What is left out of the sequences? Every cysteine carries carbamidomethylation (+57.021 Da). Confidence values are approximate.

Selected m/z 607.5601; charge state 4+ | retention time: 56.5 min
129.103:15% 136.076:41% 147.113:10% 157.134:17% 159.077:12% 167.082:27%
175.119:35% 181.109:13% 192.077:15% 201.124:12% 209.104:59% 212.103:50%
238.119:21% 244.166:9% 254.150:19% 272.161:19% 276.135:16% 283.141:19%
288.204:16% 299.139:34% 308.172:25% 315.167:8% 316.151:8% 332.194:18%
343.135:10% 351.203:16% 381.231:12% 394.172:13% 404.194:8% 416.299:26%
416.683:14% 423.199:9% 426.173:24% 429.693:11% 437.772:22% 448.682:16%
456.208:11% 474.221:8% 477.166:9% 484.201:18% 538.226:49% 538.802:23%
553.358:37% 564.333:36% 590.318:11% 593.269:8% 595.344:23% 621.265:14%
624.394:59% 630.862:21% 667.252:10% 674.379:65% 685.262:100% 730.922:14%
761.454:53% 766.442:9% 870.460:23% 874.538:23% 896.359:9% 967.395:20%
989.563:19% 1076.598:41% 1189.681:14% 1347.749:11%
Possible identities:
#1 AHVDDM(+15.99)PNALSALSDLHAHKLR (almost certain, 99%)
Molecular formula: C103H167N33O33S; Calculated monoisotopic mass: 2426.2125 Da; Matched intensity: 71%; Protein: Hemoglobin subunit alpha (HBA1, P69905); Protein's organism: Homo sapiens; Measured neutral mass: 2426.211 Da; Residues the ladder does not order: A1-H2, P7-N8
Peak annotations:
159.08,int SA
175.12,y1
181.11,a2
201.12,int LS
209.10,b2
212.10,b4++
254.15,int ALS-H2O
272.16,int ALS
283.14,int PNA
288.20,y2
308.17,b3
316.15,int LSD
343.14,b6++
381.23,y6++
416.30,y3
423.20,b4
437.77,y7++
448.68,b8++
477.17,int VDDM(+15.99)
484.20,b9++
538.23,b5
538.80,y9++
553.36,y4
595.34,y10++
621.27,b6-CH4SO
624.39,y5
630.86,y11++
667.25,b6-H2O
674.38,y12++
685.26,b6
730.92,y13++
761.45,y6
766.44,y14++
874.54,y7
896.36,b8
967.40,b9
989.56,y8
1076.60,y9
1189.68,y10
1347.75,y12

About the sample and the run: This one is from Homo sapiens. The sample: clinical group: histologically normal; time: fetal; material: liver; extract: basic reversed-phase peptide fractionation; method: basic reversed-phase fractionation, LTQ Orbitrap Elite; fraction: 15. The fragmentation method was HCD.